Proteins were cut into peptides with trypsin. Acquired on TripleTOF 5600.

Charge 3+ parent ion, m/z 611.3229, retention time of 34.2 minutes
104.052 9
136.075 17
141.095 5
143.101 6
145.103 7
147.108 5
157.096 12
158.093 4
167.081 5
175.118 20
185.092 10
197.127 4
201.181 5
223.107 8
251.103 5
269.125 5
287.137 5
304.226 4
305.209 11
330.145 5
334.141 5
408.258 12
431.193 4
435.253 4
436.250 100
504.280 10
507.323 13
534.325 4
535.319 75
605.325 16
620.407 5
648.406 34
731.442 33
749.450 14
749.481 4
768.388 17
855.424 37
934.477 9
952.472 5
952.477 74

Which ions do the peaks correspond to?
175.118	y1 +R
504.280	y4 +SLE
605.325	y5 +T
768.388	y6 +Y
855.424	y7 +S
952.472	y8 +P
436.250	b1 +(+304.21)-M
535.319	b2 +V
648.406	b3 +L
749.450	b4 +T
158.093	y1-NH3
287.137	y2-NH3
934.477	y8-H2O
731.442	b4-H2O
408.258	a1
507.323	a2
620.407	a3
157.096	int PS-CO
167.081	int PS-H2O
185.092	int PS
223.107	int SY-CO
251.103	int SY
330.145	int TMP
104.052	imm M
136.075	imm Y

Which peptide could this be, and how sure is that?
#1 (+304.21)-MVLTMPSYTSLER (prob. 0.99)

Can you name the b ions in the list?
b1, b2, b3 and b4.

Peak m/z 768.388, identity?
At m/z 768.388 the ion is y6, which denotes the last 6 residues (YTSLER), charge 1+.

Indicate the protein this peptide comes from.
Cysteine synthase (Ahy_B04g072149, A0A444ZMJ6), residues 148 to 160 (not unique: other genes encoding it, 1).

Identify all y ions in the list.
y1, y4, y5, y6, y7 and y8.